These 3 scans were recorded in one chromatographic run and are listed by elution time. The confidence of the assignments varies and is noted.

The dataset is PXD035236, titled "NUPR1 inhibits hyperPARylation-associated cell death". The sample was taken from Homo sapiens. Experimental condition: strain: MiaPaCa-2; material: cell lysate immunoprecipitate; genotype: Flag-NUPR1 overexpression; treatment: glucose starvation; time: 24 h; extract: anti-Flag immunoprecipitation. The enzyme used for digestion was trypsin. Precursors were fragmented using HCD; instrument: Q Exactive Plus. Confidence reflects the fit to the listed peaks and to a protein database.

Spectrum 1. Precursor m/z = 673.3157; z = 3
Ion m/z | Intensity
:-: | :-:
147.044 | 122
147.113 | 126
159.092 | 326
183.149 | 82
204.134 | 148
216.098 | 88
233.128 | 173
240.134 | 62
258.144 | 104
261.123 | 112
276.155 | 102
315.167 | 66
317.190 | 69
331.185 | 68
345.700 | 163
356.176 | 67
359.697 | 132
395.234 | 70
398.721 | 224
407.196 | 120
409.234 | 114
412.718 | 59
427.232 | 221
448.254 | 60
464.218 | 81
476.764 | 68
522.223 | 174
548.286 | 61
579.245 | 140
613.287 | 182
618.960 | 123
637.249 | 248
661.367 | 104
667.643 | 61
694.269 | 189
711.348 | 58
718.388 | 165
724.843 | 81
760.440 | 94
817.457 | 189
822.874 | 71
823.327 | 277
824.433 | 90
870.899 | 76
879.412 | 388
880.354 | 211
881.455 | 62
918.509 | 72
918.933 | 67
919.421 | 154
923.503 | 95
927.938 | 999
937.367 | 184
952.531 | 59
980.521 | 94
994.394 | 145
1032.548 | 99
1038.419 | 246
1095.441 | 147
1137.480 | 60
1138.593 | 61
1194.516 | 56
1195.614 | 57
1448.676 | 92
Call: YPIEH(cam)GIITNWDDMEK
Confidence: outside chance, 20%
Also possible: YPIE(cam)HGIITNWDDMEK [outside chance, 15%]; YPIEHGIITNWDD(cam)MEK [outside chance, 15%]; YPIEHGIITNWD(cam)DMEK [outside chance, 15%]; none of these [outside chance, 35%]
Fragment annotation under the best match: 147.113 (y1), 276.155 (y2), 407.196 (y3), 522.223 (y4), 637.249 (y5), 823.327 (y6), 937.367 (y7), 1038.419 (y8), 822.874 (y13^2), 879.412 (y14^2), 927.938 (y15^2), 618.960 (y15^3), 261.123 (b2), 980.521 (b8), 1195.614 (b10), 258.144 (y2-18), 870.899 (y14-17^2), 918.933 (y15-18^2), 919.421 (y15-17^2), 233.128 (a2), 952.531 (a8), 667.643 (prec-17^3), 216.098 (int. TN), 159.092 (Imm-W)

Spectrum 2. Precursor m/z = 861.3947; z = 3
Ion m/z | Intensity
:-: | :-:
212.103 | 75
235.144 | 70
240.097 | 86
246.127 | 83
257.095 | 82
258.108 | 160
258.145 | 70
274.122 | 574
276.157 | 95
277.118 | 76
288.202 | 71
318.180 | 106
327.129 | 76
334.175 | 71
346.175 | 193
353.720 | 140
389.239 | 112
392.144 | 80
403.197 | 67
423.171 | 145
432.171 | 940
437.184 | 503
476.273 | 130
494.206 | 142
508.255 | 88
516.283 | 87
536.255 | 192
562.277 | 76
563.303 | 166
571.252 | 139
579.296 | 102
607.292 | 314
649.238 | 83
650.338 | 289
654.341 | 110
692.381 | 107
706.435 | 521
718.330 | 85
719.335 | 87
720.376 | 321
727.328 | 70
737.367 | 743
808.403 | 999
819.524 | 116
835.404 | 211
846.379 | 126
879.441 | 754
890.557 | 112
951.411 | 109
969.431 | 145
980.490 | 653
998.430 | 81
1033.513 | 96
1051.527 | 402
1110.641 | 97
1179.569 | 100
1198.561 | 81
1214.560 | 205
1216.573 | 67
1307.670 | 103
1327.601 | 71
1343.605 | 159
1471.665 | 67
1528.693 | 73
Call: LC(cam)YVALDFEQEM(diox)ATAASSSSLEK
Confidence: probable, 90%
Also possible: none in contention
Fragment annotation: 276.157 (y2), 389.239 (y3), 476.273 (y4), 563.303 (y5), 650.338 (y6), 737.367 (y7), 808.403 (y8), 879.441 (y9), 980.490 (y10), 1051.527 (y11), 1214.560 (y12), 1343.605 (y13), 1471.665 (y14), 274.122 (b2), 437.184 (b3), 536.255 (b4), 607.292 (b5), 720.376 (b6), 835.404 (b7), 258.145 (y2-18), 1033.513 (y11-18), 727.328 (y14-18^2), 246.127 (a2), 579.296 (a5), 692.381 (a6), 240.097 (int. EQ-18), 258.108 (int. EQ), 277.118 (int. FE), 334.175 (int. YVA), 392.144 (int. DFE), 423.171 (int. C(cam)YV), 494.206 (int. C(cam)YVA)

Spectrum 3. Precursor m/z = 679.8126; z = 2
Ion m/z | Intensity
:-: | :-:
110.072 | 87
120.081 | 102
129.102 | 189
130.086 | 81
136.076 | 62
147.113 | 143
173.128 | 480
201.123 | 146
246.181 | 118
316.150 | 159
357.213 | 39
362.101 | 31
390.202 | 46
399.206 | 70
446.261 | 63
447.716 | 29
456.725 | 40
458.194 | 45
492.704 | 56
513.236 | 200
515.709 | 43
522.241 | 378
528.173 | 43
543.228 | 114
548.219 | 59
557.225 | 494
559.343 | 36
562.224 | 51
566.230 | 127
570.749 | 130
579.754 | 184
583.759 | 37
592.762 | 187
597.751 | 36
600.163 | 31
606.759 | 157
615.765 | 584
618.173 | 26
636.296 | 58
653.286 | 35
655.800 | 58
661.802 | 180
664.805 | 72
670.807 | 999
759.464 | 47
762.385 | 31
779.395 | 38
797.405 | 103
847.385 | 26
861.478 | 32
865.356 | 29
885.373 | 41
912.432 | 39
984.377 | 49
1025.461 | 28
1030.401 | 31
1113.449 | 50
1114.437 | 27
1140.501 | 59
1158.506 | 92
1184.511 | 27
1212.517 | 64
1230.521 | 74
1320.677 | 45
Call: SLDMDSIIAEVK and a calcium ion in place of two protons (+37.947 Da), position not fixed by the fragments
Confidence: probable, 90%
Also possible: none in contention
Fragment annotation: 147.113 (y1), 246.181 (y2), 446.261 (y4), 559.343 (y5), 759.464 (y7), 912.432 (y8), 456.725 (y8^2), 522.241 (y9^2), 1158.506 (y10), 579.754 (y10^2), 636.296 (y11^2), 201.123 (b2), 316.150 (b3), 600.163 (b5), 1113.449 (b10), 1212.517 (b11), 129.102 (y1-18), 130.086 (y1-17), 357.213 (y3-18), 447.716 (y8-18^2), 1025.461 (y9-18), 513.236 (y9-18^2), 1140.501 (y10-18), 570.749 (y10-18^2), 173.128 (a2), 1184.511 (a11), 670.807 (prec-18^2)